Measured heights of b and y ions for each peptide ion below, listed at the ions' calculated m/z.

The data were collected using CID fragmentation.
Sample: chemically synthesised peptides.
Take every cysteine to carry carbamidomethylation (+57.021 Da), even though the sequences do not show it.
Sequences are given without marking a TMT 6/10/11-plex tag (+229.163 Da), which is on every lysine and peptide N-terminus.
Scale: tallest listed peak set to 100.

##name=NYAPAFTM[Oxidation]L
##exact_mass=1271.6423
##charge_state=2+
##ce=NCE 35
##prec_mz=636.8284
- 279.137, 16 y2
- 380.185, 36 y3
- 507.276, 8 b2
- 527.253, 26 y4
- 578.314, 100 b3
- 598.291, 2 y5
- 695.343, 94 y6
- 746.403, 38 b5
- 766.380, 6 y7
- 893.472, 78 b6
- 994.520, 32 b7
END

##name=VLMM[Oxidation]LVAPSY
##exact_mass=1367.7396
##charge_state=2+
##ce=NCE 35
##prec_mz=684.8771
- 269.113, 5 y2
- 366.166, 73 y3
- 437.203, 41 y4
- 536.271, 3 y5
- 573.363, 2 b3
- 649.356, 3 y6
- 720.399, 1 b4
- 833.483, 4 b5
- 932.551, 50 b6
- 1003.588, 100 b7
END

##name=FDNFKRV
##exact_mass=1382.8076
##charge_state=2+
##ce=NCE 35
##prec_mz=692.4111
- 274.187, 2 y2
- 377.239, 10 b1
- 389.760, 2 y4^2
- 446.782, 97 y5^2
- 492.266, 87 b2
- 504.295, 9 y6^2
- 555.821, 10 b5^2
- 606.308, 12 b3
- 631.445, 6 y3
- 633.872, 100 b6^2
- 753.377, 4 b4
- 778.514, 6 y4
- 892.557, 82 y5
- 1007.584, 11 y6
- 1110.635, 6 b5
END

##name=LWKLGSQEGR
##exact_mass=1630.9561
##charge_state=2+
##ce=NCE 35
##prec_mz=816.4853
- 232.140, 12 y2
- 343.254, 24 b1
- 361.183, 3 y3
- 489.242, 9 y4
- 528.852, 8 b5^2
- 529.334, 31 b2
- 552.322, 6 y8^2
- 572.368, 5 b6^2
- 576.274, 21 y5
- 633.295, 46 y6
- 636.397, 19 b7^2
- 645.362, 45 y9^2
- 700.919, 41 b8^2
- 729.429, 60 b9^2
- 746.379, 43 y7
- 886.591, 42 b3
- 999.676, 45 b4
- 1056.697, 11 b5
- 1103.637, 39 y8
- 1143.729, 7 b6
- 1271.788, 14 b7
- 1289.716, 65 y9
- 1400.830, 100 b8
- 1457.852, 39 b9
END

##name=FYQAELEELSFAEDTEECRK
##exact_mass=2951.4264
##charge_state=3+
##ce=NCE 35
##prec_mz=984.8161
- 346.707, 11 y3^2
- 376.276, 25 y1
- 377.239, 28 b1
- 411.229, 8 y4^2
- 475.750, 3 y5^2
- 526.274, 100 y6^2
- 540.302, 19 b2
- 583.787, 22 y7^2
- 648.309, 6 y8^2
- 668.361, 36 b3
- 683.827, 17 y9^2
- 692.407, 14 y3
- 739.398, 19 b4
- 757.361, 17 y10^2
- 800.877, 19 y11^2
- 821.450, 11 y4
- 857.419, 36 y12^2
- 868.440, 69 b5
- 921.941, 28 y13^2
- 950.493, 19 y5
- 1043.004, 36 y15^2
- 1051.540, 31 y6
- 1107.525, 8 y16^2
- 1110.567, 31 b7
- 1143.044, 42 y17^2
- 1166.567, 17 y7
- 1207.073, 14 y18^2
- 1239.609, 31 b8
- 1288.605, 56 y19^2
- 1295.610, 14 y8
- 1352.694, 17 b9
- 1366.647, 22 y9
- 1439.726, 8 b10
- 1513.715, 11 y10
- 1600.747, 11 y11
- 1657.831, 8 b12
- 1786.874, 6 b13
- 1901.901, 19 b14
END

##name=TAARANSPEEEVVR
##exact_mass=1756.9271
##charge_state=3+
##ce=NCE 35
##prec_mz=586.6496
- 175.119, 6 y1
- 274.187, 2 y2
- 315.200, 8 b4^2
- 331.218, 3 b1
- 350.719, 2 b5^2
- 373.256, 19 y3
- 402.255, 4 b2
- 407.740, 8 b6^2
- 429.222, 15 y7^2
- 451.256, 9 b7^2
- 472.738, 2 y8^2
- 473.292, 9 b3
- 502.298, 19 y4
- 564.304, 32 b9^2
- 565.278, 53 y10^2
- 629.393, 24 b4
- 631.341, 18 y5
- 678.847, 9 y12^2
- 693.347, 100 b11^2
- 714.365, 8 y13^2
- 742.881, 78 b12^2
- 760.384, 4 y6
- 792.415, 47 b13^2
- 857.436, 25 y7
- 901.505, 1 b7
- 944.468, 5 y8
- 1058.511, 1 y9
- 1129.548, 3 y10
END

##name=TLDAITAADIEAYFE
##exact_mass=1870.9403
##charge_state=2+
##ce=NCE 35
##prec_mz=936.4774
- 295.129, 14 y2
- 444.302, 5 b2
- 458.192, 23 y3
- 529.229, 18 y4
- 630.366, 14 b4
- 658.272, 41 y5
- 743.450, 77 b5
- 771.356, 36 y6
- 844.498, 32 b6
- 886.383, 73 y7
- 915.535, 91 b7
- 957.420, 32 y8
- 986.572, 100 b8
- 1028.457, 14 y9
- 1101.599, 45 b9
- 1129.505, 41 y10
- 1214.683, 68 b10
- 1242.589, 9 y11
- 1343.726, 32 b11
- 1414.763, 55 b12
- 1577.826, 27 b13
END

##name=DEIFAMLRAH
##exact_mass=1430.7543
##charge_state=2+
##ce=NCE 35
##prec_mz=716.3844
- 227.114, 3 y2
- 345.197, 34 b1
- 383.215, 4 y3
- 474.240, 43 b2
- 479.768, 2 y8^2
- 496.299, 7 y4
- 544.289, 2 y9^2
- 587.324, 28 b3
- 603.331, 100 b8^2
- 627.340, 32 y5
- 638.850, 41 b9^2
- 698.377, 41 y6
- 734.392, 16 b4
- 805.429, 29 b5
- 845.445, 33 y7
- 936.470, 27 b6
- 958.529, 28 y8
- 1049.554, 15 b7
- 1087.572, 23 y9
- 1205.655, 3 b8
- 1276.692, 32 b9
END

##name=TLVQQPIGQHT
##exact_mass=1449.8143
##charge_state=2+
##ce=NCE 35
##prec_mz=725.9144
- 257.124, 11 y2
- 331.218, 5 b1
- 385.183, 1 y3
- 442.204, 13 y4
- 444.302, 13 b2
- 543.370, 25 b3
- 555.289, 2 y5
- 560.809, 2 y10^2
- 652.341, 75 y6
- 666.385, 76 b10^2
- 671.429, 28 b4
- 780.400, 1 y7
- 799.488, 100 b5
- 896.540, 5 b6
- 908.458, 3 y8
- 1007.527, 5 y9
- 1009.624, 47 b7
- 1066.646, 16 b8
- 1120.611, 4 y10
- 1194.704, 58 b9
END

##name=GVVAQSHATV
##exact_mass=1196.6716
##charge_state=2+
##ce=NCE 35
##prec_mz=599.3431
- 386.260, 4 b2
- 427.230, 3 y4
- 454.761, 64 b7^2
- 456.251, 2 y9^2
- 485.328, 4 b3
- 490.280, 100 b8^2
- 514.262, 4 y5
- 540.804, 60 b9^2
- 556.366, 5 b4
- 642.321, 1 y6
- 684.424, 15 b5
- 713.358, 2 y7
- 771.456, 22 b6
- 812.426, 1 y8
- 908.515, 4 b7
END

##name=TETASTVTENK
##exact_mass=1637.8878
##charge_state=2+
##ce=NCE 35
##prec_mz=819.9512
- 331.218, 21 b1
- 376.276, 54 y1
- 410.242, 4 y5^2
- 460.260, 54 b2
- 490.319, 75 y2
- 504.282, 11 y7^2
- 561.308, 43 b3
- 590.325, 18 y9^2
- 619.361, 43 y3
- 632.345, 71 b4
- 654.846, 7 y10^2
- 719.377, 54 b5
- 720.409, 100 y4
- 919.493, 46 b7
- 920.525, 54 y6
- 1007.557, 64 y7
- 1020.541, 36 b8
- 1078.594, 29 y8
- 1149.584, 50 b9
- 1179.642, 79 y9
- 1263.627, 21 b10
- 1308.684, 29 y10
END